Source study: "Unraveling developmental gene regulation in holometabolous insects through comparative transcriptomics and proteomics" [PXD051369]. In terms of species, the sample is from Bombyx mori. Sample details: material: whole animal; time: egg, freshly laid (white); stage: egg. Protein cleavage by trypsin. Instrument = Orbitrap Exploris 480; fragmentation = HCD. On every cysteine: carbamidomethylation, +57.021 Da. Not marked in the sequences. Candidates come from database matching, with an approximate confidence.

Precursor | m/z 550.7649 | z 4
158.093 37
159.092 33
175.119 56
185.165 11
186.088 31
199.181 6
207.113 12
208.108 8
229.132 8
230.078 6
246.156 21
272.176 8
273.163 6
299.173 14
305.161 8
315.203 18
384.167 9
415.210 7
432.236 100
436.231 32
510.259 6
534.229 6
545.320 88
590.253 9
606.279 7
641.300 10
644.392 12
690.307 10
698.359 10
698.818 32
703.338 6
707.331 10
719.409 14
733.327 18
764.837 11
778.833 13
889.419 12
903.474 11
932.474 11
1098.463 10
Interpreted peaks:
y1	175.119
y2	246.156
y3	432.236
y4	545.320
y4(2+)	273.163
y5	644.392
b2	186.088
b3	299.173
b6	698.359
b8	932.474
b9(2+)	510.259
b11(2+)	641.300
b12(2+)	698.818
b13(2+)	778.833
y2-17	229.132
y3-17	415.210
y3-17(2+)	208.108
b12-17(2+)	690.307
a2	158.093
Imm-W	159.092
Possible sequences:
* NAINERPHSFDDCVIWAR (near certain)
Modified residues: only the fixed ones; Chemical formula: C95H142N30O29S; Calculated monoisotopic mass: 2199.0280 Da; Mass error: +1.1 ppm; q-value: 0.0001; Protein: E1 ubiquitin-activating enzyme (A0A8R2AJ07); Location: 685-702